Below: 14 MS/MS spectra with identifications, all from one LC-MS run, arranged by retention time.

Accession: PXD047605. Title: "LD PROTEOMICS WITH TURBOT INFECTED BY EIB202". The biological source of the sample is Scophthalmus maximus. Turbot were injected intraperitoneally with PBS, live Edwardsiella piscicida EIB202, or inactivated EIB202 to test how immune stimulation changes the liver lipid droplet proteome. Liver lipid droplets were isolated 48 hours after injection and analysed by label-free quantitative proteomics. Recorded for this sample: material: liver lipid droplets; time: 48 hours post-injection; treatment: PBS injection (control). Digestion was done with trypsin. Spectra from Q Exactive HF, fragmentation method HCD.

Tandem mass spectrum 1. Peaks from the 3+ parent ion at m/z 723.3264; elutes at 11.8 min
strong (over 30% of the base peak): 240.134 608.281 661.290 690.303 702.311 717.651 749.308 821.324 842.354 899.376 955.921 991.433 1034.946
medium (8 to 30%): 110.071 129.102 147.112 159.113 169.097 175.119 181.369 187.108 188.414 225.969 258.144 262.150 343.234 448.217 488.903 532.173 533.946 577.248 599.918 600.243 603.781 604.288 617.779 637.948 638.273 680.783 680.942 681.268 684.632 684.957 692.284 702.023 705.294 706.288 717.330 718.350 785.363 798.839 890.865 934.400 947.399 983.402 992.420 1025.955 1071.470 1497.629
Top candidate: VSALNSVHC[+57.0215]EHIEDEGESR
How sure: 99%
Lower-ranked matches: none in contention
Precursor neutral mass: 2166.957 Da | Stretches of unproven order: C9-E10, G16-E17
Peaks accounted for: 899.376: y15++; 240.134: b3-H2O; 749.308: y12++; 842.354: y14++; 955.921: y16++; 1034.946: y18++; 690.303: y18+++; 717.651: precursor-NH3+++; 821.324: y7; 661.290: y17+++; 991.433: y17++; 110.071: immonium H; 175.119: y1; 159.113: a2; 798.839: y13++; 680.783: y11++; 169.097: b2-H2O; 577.248: y5; 187.108: b2; 947.399: y16-NH3++; 262.150: y2; 258.144: b3; 717.330: precursor-H2O+++; 617.779: b11++; 934.400: y8; 890.865: y15-NH3++; 692.284: y6; 1025.955: y18-H2O++; 448.217: y4; 1071.470: y9

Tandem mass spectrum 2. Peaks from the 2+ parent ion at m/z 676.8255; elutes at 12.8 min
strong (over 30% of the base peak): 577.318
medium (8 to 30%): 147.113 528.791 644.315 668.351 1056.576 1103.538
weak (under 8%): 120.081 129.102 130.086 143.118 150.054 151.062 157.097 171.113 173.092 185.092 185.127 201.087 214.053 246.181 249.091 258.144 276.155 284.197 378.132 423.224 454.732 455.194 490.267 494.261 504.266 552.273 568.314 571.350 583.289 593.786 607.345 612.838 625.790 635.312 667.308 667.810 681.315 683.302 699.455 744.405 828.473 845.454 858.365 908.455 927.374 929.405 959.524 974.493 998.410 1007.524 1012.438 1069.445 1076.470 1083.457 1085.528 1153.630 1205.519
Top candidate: GILAADESTGSM[+15.9949]GK
How sure: 90%
Lower-ranked matches: none in contention
Precursor neutral mass: 1351.636 Da | Stretches of unproven order: G1-I2, D6-E7, S8-G13
Peaks accounted for: 147.113: y1; 129.102: y1-H2O; 998.410: y10; 143.118: a2; 1069.445: y11; 130.086: y1-NH3; 927.374: y9; 284.197: b3; 667.810: precursor-H2O++; 171.113: b2; 683.302: y7

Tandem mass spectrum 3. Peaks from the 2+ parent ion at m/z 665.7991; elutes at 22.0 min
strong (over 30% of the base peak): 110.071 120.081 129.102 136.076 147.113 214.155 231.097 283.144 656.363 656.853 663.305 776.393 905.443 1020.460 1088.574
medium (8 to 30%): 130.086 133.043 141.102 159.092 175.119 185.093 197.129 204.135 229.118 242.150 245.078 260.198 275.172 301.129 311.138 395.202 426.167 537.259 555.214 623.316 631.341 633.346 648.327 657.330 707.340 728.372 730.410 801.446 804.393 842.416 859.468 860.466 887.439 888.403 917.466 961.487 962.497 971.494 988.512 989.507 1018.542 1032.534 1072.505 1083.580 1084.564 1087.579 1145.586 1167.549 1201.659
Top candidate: YFDEISQDTGR
How sure: 99%
Lower-ranked matches: none in contention
Precursor neutral mass: 1329.584 Da | Stretches of unproven order: S6-G10
Peaks accounted for: 136.076: immonium Y; 1020.460: y9; 663.305: y6; 283.144: a2; 905.443: y8; 776.393: y7; 120.081: immonium F; 888.403: y8-NH3; 175.119: y1; 426.167: b3; 311.138: b2; 555.214: b4; 1167.549: y10; 887.439: y8-H2O

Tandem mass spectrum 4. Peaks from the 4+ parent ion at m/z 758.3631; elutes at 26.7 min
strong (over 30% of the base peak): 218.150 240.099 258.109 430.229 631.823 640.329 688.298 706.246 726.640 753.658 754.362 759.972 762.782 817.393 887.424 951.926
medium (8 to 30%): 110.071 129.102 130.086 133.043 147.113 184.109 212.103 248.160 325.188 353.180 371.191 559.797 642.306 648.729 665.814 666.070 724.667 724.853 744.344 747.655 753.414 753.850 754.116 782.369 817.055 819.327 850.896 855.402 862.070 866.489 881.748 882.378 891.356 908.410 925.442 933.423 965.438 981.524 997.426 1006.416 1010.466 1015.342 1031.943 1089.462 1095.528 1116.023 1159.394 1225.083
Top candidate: EQIPNPDDKKPEDWDKPENIPDPDAK
How sure: 90%
Lower-ranked matches: none in contention
Precursor neutral mass: 3029.423 Da | Stretches of unproven order: E1-Q2, P4-N5, P6-K10, E12-D13, W14-K16, P17-I20, P21-D22, P23-D24
Peaks accounted for: 258.109: b2; 887.424: y23+++; 430.229: y4; 240.099: b2-H2O; 631.823: b11++; 218.150: y2; 754.362: y13-NH3++; 817.393: y21+++ M+1; 642.306: y6; 147.113: y1; 129.102: y1-H2O; 817.055: y21+++; 933.423: y16++; 1095.528: y10; 371.191: b3; 754.116: precursor-NH3++++; 1225.083: y21++; 353.180: b3-H2O; 665.814: y23++++; 666.070: y23++++ M+1; 130.086: y1-NH3; 325.188: int(IPN); 753.850: b13++

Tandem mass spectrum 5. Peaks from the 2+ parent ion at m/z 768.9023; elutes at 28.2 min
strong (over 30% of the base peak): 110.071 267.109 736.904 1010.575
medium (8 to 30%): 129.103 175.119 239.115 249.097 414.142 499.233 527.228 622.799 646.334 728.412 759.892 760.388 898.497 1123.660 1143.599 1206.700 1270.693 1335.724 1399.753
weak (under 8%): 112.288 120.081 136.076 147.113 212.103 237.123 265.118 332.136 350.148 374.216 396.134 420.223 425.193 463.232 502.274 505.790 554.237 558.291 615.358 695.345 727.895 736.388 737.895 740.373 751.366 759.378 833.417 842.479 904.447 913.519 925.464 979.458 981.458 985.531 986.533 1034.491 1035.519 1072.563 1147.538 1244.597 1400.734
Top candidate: HEM[+15.9949]LPANLLQAQR
How sure: 99%
Lower-ranked matches: none in contention
Precursor neutral mass: 1535.790 Da | Stretches of unproven order: H1-E2, N7-L8, A11-Q12
Peaks accounted for: 1010.575: y9; 736.904: precursor-CH4SO++; 110.071: immonium H; 267.109: b2; 527.228: b4; 1270.693: y11; 1206.700: y11-CH4SO; 1123.660: y10; 760.388: precursor-NH3++; 414.142: b3; 759.892: precursor-H2O++; 499.233: a4; 239.115: a2; 175.119: y1; 249.097: b2-H2O; 396.134: b3-H2O; 463.232: b4-CH4SO; 502.274: y4; 350.148: b3-CH4SO; 374.216: y3; 615.358: y5; 913.519: y8; 842.479: y7; 505.790: y9++
Probably co-isolated: EYPNEAGQDLSWK (2+), giving 147.113: y1; 420.223: y3; 833.417: y7; 904.447: y8; 1147.538: y10; 1244.597: y11

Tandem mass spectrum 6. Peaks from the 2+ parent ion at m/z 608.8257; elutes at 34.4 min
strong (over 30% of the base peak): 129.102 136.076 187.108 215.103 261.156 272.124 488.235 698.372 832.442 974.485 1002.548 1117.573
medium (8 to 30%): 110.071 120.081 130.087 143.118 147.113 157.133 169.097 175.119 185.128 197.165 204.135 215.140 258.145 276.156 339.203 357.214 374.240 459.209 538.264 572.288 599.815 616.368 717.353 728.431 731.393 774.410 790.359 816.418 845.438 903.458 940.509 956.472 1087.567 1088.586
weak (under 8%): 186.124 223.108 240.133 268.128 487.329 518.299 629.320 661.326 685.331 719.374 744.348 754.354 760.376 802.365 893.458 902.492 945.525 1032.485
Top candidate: VDGLTDELINK
How sure: 99%
Lower-ranked matches: none in contention
Precursor neutral mass: 1215.637 Da | Stretches of unproven order: none
Peaks accounted for: 832.442: y7; 129.102: y1-H2O; 1002.548: y9; 272.124: b3; 1117.573: y10; 215.103: b2; 187.108: a2; 261.156: y2; 147.113: y1; 731.393: y6; 357.214: y3-NH3; 616.368: y5; 374.240: y3; 599.815: precursor-H2O++; 459.209: int(LTDE); 130.087: y1-NH3; 215.140: int(LT); 487.329: y4; 945.525: y8

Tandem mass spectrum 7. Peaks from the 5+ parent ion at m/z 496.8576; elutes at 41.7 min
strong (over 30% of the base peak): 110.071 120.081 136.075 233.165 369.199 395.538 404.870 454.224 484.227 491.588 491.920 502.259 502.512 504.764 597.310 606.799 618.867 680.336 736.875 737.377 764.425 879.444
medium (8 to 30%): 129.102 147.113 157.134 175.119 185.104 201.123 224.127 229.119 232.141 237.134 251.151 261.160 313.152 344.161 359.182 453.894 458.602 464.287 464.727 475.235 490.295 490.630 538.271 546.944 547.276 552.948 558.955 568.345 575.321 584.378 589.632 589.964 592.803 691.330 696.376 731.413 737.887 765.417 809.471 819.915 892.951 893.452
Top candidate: HVTHPDIQFHFLPSQVIDHGR
How sure: 99%
Lower-ranked matches: none in contention
Precursor neutral mass: 2479.252 Da | Stretches of unproven order: H1-V2, T3-H4, P5-D6, I7-F9, P13-S14
Peaks accounted for: 110.071: immonium H; 120.081: immonium F; 484.227: y4; 369.199: y3; 597.310: y5; 504.764: y9++; 491.920: b12+++ M+1; 737.377: b12++ M+1; 404.870: b10+++; 736.875: b12++; 606.799: b10++; 491.588: b12+++; 680.336: b11++; 233.165: int(FL-CO); 201.123: int(VT); 453.894: b11+++; 696.376: y6; 552.948: b14+++; 475.235: b4; 819.915: b14-H2O++; 175.119: y1; 893.452: y8-H2O; 237.134: b2; 185.104: y3++; 313.152: int(PSQ); 538.271: b9++; 892.951: b15++; 229.119: b4-H2O++; 261.160: int(FL); 344.161: b6++; 359.182: b9+++; 232.141: y2

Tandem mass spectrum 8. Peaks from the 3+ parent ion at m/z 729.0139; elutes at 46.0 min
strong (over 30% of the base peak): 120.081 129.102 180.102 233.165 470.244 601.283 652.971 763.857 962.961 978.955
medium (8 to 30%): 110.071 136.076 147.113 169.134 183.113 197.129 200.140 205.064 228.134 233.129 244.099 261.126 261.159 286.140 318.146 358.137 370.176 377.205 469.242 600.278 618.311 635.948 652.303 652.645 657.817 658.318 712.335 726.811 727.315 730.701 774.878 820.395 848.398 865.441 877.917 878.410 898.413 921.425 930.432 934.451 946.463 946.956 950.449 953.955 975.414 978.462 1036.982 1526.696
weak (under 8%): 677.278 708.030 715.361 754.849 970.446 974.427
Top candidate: IM[+15.9949]GLDLPDGGHLTHGFMTEK
How sure: 90%
Lower-ranked matches: none in contention
Precursor neutral mass: 2184.020 Da | Stretches of unproven order: I1-M2, P7-D8, G9-L12, T13-H14, G15-M17, T18-E19
Peaks accounted for: 763.857: y14++; 962.961: y18++; 180.102: y3-H2O++; 120.081: immonium F; 129.102: y1-H2O; 110.071: immonium H; 820.395: y15++; 147.113: y1; 877.917: y16++; 286.140: int(GLD); 261.126: b2; 712.335: y6; 950.449: y8; 1526.696: y14; 197.129: b2-CH4SO; 618.311: b12++; 377.205: y3; 657.817: y12++; 233.129: a2; 946.463: b18-H2O++; 318.146: b3; 934.451: y17++; 953.955: y18-H2O++; 754.849: y14-H2O++

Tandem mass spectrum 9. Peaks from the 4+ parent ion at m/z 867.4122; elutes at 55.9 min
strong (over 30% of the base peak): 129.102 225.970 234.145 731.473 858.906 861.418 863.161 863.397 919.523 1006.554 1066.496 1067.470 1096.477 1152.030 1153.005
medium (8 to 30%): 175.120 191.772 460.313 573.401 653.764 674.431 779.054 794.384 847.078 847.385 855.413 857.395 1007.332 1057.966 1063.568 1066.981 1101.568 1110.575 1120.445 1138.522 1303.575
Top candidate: KEAENC[+57.0215]DC[+57.0215]LQGFQLTHSLGGGTGSGMGTLLISK
How sure: 90%
Lower-ranked matches: none in contention
Precursor neutral mass: 3465.620 Da | Stretches of unproven order: K1-L9, Q10-L14, T15-L18, G25-M26, S32-K33
Peaks accounted for: 731.473: y7; 234.145: y2; 919.523: y9; 129.102: y1-H2O; 1006.554: y10; 863.161: precursor-NH3++++; 1066.496: b18++; 1152.030: b21++; 1120.445: b9; 1101.568: y23-NH3++; 1063.568: y11; 674.431: y6; 573.401: y5; 847.385: b14++; 460.313: y4; 1057.966: b18-NH3++

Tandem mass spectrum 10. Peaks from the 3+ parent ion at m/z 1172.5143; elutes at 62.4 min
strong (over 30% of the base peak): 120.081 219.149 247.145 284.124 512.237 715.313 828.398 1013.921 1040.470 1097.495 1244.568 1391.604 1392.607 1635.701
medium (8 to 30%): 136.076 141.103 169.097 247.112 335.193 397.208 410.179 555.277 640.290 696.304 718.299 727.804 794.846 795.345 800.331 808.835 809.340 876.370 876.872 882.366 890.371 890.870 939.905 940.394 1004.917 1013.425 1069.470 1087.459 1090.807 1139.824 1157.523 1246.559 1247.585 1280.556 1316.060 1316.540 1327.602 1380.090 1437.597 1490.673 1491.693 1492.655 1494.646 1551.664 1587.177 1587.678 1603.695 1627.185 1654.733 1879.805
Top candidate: VFPADLDQANMHGESSYYVM[+15.9949]FGPDIC[+57.0215]GYSTK
How sure: 90%
Lower-ranked matches: none in contention
Precursor neutral mass: 3514.521 Da | Stretches of unproven order: V1-F2, P3-Y18, P23-D24, G27-Y28, S29-K31
Peaks accounted for: 219.149: a2; 1097.495: y10; 120.081: immonium F; 1040.470: y9; 1244.568: y11; 1392.607: b25-NH3++; 247.145: b2; 284.124: int(PAD); 1013.921: b18++ M+1; 715.313: y6; 512.237: int(PADLD); 1391.604: y12; 828.398: y7; 555.277: y5; 1013.425: b18++; 335.193: y3; 136.076: immonium Y; 1327.602: y12-CH4SO; 1490.673: y13; 696.304: y12++; 397.208: int(PADL); 410.179: int(YVM[+15.9949]); 169.097: int(PA); 247.112: int(VM[+15.9949]); 141.103: int(PA-CO); 1004.917: b18-NH3++

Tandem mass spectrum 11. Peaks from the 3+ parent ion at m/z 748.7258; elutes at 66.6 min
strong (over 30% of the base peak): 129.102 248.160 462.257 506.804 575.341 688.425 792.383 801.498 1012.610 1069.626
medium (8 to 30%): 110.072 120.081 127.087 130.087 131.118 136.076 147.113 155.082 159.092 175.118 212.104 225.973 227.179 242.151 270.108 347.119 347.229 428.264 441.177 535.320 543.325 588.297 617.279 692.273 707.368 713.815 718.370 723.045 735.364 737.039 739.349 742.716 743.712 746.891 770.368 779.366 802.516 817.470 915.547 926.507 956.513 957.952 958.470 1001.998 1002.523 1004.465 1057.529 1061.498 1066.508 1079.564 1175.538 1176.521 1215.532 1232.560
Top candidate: KIWC[+57.0215]FGPDGNGPNLLIDVTK
How sure: 90%
Lower-ranked matches: none in contention
Precursor neutral mass: 2243.156 Da | Stretches of unproven order: K1-I2, P7-D8
Peaks accounted for: 688.425: y6; 129.102: y1-H2O; 575.341: y5; 248.160: y2; 1069.626: y10; 462.257: y4; 506.804: y9++; 1012.610: y9; 792.383: b6; 801.498: y7; 147.113: y1; 120.081: immonium F; 735.364: b5; 915.547: y8; 428.264: b3; 1175.538: b10; 347.229: y3; 1004.465: b8; 159.092: immonium W; 588.297: b4; 1001.998: y18++; 742.716: precursor-H2O+++; 746.891: y15-NH3++; 770.368: b14-NH3++; 707.368: a5; 1232.560: b11; 270.108: int(GPD); 1215.532: b11-NH3; 1061.498: b9; 212.104: int(PN); 347.119: int(WC[+57.0215]); 130.087: y1-NH3; 535.320: y10++; 127.087: int(GP-CO); 718.370: y14-NH3++; 713.815: b13-NH3++; 441.177: int(PDGNG); 155.082: int(GP)

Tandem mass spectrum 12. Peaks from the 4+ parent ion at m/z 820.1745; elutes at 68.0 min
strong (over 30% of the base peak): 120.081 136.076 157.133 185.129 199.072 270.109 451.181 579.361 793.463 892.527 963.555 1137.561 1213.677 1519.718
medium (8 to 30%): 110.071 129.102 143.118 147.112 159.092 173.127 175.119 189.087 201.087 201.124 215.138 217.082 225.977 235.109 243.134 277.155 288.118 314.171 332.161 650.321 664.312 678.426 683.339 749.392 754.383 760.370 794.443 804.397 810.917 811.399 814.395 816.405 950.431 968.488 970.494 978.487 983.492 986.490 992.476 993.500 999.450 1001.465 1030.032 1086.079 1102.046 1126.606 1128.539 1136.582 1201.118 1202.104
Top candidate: DTAYLAELETLDNGKPYAVSYAVDVPHVVK
How sure: 99%
Lower-ranked matches: none in contention
Precursor neutral mass: 3276.669 Da | Stretches of unproven order: D1-T2, L5-L8, L11-A18, P26-H27
Peaks accounted for: 136.076: immonium Y; 270.109: b3-H2O; 892.527: y8; 185.129: int(LA); 963.555: y9; 793.463: y7; 579.361: y5; 157.133: int(LA-CO); 199.072: b2-H2O; 1213.677: y11; 451.181: b4; 189.087: a2; 129.102: y1-H2O; 288.118: b3; 217.082: b2; 1136.582: y21++; 147.112: y1; 1126.606: y10; 1201.118: y22++; 1086.079: y20++; 201.087: int(AE); 243.134: int(EL); 110.071: immonium H; 235.109: int(AY); 215.138: int(TL); 314.171: int(LAE); 983.492: b18++; 978.487: b27+++; 678.426: y6; 332.161: int(PYA); 173.127: y3++; 277.155: int(YL)

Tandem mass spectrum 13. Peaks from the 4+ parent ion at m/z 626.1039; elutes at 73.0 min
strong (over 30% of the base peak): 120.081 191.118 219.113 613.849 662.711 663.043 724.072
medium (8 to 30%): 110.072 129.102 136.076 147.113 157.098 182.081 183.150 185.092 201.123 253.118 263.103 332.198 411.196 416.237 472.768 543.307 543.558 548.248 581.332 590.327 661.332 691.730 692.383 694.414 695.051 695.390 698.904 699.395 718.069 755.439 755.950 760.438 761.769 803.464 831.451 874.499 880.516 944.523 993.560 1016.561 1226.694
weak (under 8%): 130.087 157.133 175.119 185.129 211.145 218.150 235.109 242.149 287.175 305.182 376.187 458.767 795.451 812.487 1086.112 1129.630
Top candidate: FALPSPEHILGLPIGQHIYLSAK
How sure: 99%
Lower-ranked matches: none in contention
Precursor neutral mass: 2500.386 Da | Stretches of unproven order: F1-A2, P6-E7, H8-I9, G11-L12, G15-Q16
Peaks accounted for: 219.113: b2; 120.081: immonium F; 724.072: y20+++; 613.849: y11++; 663.043: y18+++ M+1; 191.118: a2; 662.711: y18+++; 755.439: y14++; 1226.694: y11; 1016.561: y9; 543.558: y20++++ M+1; 691.730: y19+++; 695.390: b19+++; 147.113: y1; 136.076: immonium Y; 110.072: immonium H; 129.102: y1-H2O; 543.307: y20++++; 698.904: y13++; 761.769: y21+++; 332.198: b3; 661.332: int(PSPEHI); 803.464: y15-NH3++; 993.560: y18++; 416.237: y7++; 185.092: int(PS); 183.150: int(LP-CO); 581.332: y5; 694.414: y6; 157.098: int(PS-CO); 548.248: int(PSPEH); 201.123: y2-NH3; 880.516: y16++; 590.327: int(PEHIL); 305.182: y3; 157.133: int(AL-CO); 130.087: y1-NH3; 211.145: int(LP); 287.175: y3-H2O; 1129.630: y10; 218.150: y2; 185.129: int(AL)

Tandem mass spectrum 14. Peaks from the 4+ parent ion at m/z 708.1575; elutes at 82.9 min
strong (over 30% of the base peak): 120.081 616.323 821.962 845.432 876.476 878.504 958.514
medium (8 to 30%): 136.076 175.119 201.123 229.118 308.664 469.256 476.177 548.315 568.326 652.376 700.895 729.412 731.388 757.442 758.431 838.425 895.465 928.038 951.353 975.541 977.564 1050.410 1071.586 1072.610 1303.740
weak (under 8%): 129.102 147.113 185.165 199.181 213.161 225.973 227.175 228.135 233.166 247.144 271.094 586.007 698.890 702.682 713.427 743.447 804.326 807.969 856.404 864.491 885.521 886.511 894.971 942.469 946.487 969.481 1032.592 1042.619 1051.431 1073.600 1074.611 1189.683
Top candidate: KAQLVIIAHDVDPIELVVFLPALC[+57.0215]R
How sure: 90%
Lower-ranked matches: none in contention
Precursor neutral mass: 2828.601 Da | Stretches of unproven order: K1-D12, P21-C24
Peaks accounted for: 616.323: y5; 821.962: b15++; 878.504: b16++; 120.081: immonium F; 876.476: y7; 958.514: y8-NH3; 928.038: b17++; 975.541: y8; 757.442: b14++; 652.376: b12++; 700.895: b13++; 729.412: y6; 308.664: y5++; 977.564: b18++; 175.119: y1; 548.315: b15+++; 1303.740: b12; 1072.610: b10-NH3; 247.144: int(VF); 199.181: int(II-CO); 586.007: b16+++; 185.165: int(LV-CO); 213.161: int(LV); 1074.611: y9; 227.175: int(II)
Probably co-isolated: DLNNEM[+15.9949]AM[+15.9949]VLINYVFFR (3+), giving 229.118: b2; 469.256: y3; 568.326: y4; 731.388: y5; 845.432: y6; 951.353: b8